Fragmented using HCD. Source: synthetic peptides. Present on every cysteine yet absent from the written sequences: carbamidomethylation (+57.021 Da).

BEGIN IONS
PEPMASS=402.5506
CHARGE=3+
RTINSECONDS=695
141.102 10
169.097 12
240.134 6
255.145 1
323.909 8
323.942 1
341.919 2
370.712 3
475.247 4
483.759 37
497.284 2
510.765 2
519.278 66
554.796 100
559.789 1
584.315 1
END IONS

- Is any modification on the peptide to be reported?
  Modifications to report: none.

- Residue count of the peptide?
  It has 11 residues.

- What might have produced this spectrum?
  PAAPERSPQPR, 99%

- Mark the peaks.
  497.284 is y4; 584.315 is y5; 370.712 is y6 2+; 483.759 is y8 2+; 519.278 is y9 2+; 554.796 is y10 2+; 169.097 is b2; 240.134 is b3; 255.145 is y2-NH3; 475.247 is y8-NH3 2+; 510.765 is y9-NH3 2+; 141.102 is a2